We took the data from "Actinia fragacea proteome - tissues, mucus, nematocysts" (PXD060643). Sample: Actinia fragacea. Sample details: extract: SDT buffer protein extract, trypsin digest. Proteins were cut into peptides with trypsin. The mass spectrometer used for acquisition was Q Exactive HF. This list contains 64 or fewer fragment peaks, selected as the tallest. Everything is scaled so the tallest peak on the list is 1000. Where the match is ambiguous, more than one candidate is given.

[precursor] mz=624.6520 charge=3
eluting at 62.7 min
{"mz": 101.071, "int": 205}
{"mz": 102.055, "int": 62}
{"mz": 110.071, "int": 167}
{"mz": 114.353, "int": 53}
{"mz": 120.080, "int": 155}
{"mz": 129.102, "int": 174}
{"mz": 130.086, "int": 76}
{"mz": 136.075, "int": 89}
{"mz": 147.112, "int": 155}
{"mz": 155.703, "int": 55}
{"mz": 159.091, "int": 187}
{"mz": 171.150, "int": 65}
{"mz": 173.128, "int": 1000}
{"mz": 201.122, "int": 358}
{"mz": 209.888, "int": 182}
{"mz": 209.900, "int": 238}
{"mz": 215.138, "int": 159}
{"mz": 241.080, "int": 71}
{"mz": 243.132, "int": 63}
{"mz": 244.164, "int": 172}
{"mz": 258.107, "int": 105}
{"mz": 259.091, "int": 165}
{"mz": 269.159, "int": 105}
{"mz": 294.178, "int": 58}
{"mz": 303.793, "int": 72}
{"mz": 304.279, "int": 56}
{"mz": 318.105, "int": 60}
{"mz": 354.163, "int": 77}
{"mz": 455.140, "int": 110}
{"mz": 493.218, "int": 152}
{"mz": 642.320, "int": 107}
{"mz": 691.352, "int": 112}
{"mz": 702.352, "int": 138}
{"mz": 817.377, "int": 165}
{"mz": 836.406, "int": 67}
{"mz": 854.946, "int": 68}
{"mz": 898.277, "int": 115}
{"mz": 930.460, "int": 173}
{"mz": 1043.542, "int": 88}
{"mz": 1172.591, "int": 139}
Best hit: TVEEIQELLDAHEAFK (firm)
Modifications: none
Mass error: +1.6 ppm
Intensity explained: 64%
Bond coverage: 8 of 15
Protein: Alpha-actinin-1-like (LOC116297027, A0A6P8HXB0)
Position in protein: 535-550
Neutral mass: 1870.934 Da
Cleavage: one end was not made by the enzyme
Ions assigned:
m/z 147.112: y1
m/z 294.178: y2
m/z 702.352: y6
m/z 817.377: y7
m/z 930.460: y8
m/z 1043.542: y9
m/z 1172.591: y10
m/z 836.406: y14++
m/z 201.122: b2
m/z 129.102: y1-H2O
m/z 130.086: y1-NH3
m/z 173.128: a2
m/z 215.138: internal EI-CO
m/z 241.080: internal EE-H2O
m/z 243.132: internal EI
m/z 258.107: internal QE
m/z 259.091: internal EE
m/z 101.071: imm Q
m/z 102.055: imm E
m/z 110.071: imm H
m/z 120.080: imm F